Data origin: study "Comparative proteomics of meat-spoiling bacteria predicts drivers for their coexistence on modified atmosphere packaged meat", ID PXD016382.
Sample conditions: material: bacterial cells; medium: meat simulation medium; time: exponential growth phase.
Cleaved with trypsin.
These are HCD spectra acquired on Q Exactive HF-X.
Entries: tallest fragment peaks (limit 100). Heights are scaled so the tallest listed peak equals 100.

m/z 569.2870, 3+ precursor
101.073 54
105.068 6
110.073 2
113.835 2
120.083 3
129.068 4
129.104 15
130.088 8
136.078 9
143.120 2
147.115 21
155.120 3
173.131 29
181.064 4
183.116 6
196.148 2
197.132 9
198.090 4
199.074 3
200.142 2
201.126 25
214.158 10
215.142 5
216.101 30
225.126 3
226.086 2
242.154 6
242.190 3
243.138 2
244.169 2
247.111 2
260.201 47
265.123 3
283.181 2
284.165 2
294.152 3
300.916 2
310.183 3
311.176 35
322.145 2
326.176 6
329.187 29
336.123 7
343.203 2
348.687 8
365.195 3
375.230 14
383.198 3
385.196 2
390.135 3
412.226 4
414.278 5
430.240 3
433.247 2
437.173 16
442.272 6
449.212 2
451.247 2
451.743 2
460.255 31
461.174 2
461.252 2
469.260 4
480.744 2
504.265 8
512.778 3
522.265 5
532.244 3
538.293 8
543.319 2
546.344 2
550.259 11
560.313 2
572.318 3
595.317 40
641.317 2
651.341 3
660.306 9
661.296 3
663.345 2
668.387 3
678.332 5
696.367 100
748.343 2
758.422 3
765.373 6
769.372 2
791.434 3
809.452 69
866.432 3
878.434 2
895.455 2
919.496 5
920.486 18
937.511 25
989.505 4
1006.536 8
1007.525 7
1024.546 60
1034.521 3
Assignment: VGHAFEQATNFN[Deamidated]ELK (confidence 0.85); else something unlisted (confidence 0.15)
Theoretical neutral mass: 1704.8107 Da; Precursor error: +16.6 ppm; Share of listed intensity explained: 20%; Backbone bonds with an ion: 10 of 14; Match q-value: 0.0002; Source protein: Glutamyl-tRNA(Gln) amidotransferase subunit A (gatA, A0A1D2L951); Protein positions: 466-480
Peak annotations: imm(Q) 101.073, y(2) 260.201, y(1) 147.115, a(2) 129.104, y(1)-NH3 130.088, y(4) 504.265, y(5) 2+ 326.176, y(6) 765.373, y(5) 651.341, imm(F) 120.083, y(2)-H2O 242.190, b(4) 365.195, y(7) 866.432, y(6) 2+ 383.198, b(3) 294.152, b(7) 769.372, y(6)-NH3 748.343, imm(H) 110.073, b(7) 2+ 385.196, b(6) 641.317